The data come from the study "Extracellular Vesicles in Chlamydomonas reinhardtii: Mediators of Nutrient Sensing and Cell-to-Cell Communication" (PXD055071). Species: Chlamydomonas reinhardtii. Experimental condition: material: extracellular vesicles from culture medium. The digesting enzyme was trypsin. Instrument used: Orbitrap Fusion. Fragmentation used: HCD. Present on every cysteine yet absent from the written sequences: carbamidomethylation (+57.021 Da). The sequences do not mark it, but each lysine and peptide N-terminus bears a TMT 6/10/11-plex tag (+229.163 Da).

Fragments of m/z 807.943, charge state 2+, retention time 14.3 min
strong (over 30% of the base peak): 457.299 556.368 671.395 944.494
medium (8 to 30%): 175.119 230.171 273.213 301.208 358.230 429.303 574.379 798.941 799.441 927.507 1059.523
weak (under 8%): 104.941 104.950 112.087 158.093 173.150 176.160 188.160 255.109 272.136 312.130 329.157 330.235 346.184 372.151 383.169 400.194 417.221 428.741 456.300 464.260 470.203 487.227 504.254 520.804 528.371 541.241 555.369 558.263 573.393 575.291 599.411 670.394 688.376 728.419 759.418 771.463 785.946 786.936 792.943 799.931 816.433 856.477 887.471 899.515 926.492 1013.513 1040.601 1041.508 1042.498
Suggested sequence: AGVVN(deam)GAGAIASAGNR (near certain, 99%)
Formula: C64[13C]4H116N21[15N]O23; Calculated mass: 1613.8688 Da; Neutral mass: 1613.871 Da; Stretches of unproven order: G14-N15
Annotation:
| m/z | ion |
|---|---|
| 175.119 | y1 |
| 346.184 | y3 |
| 417.221 | y4 |
| 504.254 | y5 |
| 575.291 | y6 |
| 688.376 | y7 |
| 759.418 | y8 |
| 816.433 | y9 |
| 887.471 | y10 |
| 944.494 | y11 |
| 1059.523 | y12 |
| 301.208 | b1 |
| 358.230 | b2 |
| 457.299 | b3 |
| 556.368 | b4 |
| 671.395 | b5 |
| 728.419 | b6 |
| 856.477 | b8 |
| 927.507 | b9 |
| 1040.601 | b10 |
| 158.093 | y1-NH3 |
| 272.136 | y2-NH3 |
| 329.157 | y3-NH3 |
| 400.194 | y4-NH3 |
| 487.227 | y5-NH3 |
| 558.263 | y6-NH3 |
| 926.492 | y11-H2O |
| 1041.508 | y12-H2O |
| 1042.498 | y12-NH3 |
| 273.213 | a1 |
| 330.235 | a2 |
| 429.303 | a3 |
| 528.371 | a4 |
| 899.515 | a9 |
| 798.941 | prec-H2O^2 |
| 112.087 | imm R-NH3 |
| 230.171 | cleaved tag |
| 799.441 | prec-H2O^2 M+1 |